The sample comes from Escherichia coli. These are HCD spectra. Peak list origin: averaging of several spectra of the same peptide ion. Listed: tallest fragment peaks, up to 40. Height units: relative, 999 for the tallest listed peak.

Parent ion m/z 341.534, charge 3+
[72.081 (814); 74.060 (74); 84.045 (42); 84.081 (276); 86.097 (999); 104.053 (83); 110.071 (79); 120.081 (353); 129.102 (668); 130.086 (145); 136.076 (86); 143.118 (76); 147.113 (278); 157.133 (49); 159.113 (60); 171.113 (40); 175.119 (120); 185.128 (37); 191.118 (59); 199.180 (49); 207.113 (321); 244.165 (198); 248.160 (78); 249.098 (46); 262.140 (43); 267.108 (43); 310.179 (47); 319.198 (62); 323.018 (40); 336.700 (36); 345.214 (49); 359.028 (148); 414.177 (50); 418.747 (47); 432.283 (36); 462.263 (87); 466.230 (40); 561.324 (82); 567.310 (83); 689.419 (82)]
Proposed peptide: VSFKEIATK
ID confidence: 99%
Not ruled out: none in contention
Mods: none
Elemental formula: C47H79N11O14
Calculated mass: 1021.5808 Da
Explained intensity: 71%
Bond coverage: 7 of 8
Protein match: Proline/betaine transporter (proP, P0C0L7)
Location: 248-256
Residues whose order the peaks leave open: V1-S2
Peaks accounted for: 72.081 imm. V, 74.060 y1(2+), 84.045 imm. E-18, 84.081 imm. K-17, 86.097 imm. L/I, 120.081 imm. F, 129.102 y1-18, 130.086 y1-17, 147.113 y1, 157.133 internal IA-28, 159.113 a2, 185.128 internal IA, 248.160 y2, 319.198 y3, 336.700 y6-17(2+), 345.214 y6(2+), 418.747 y7(2+), 432.283 y4, 561.324 y5, 689.419 y6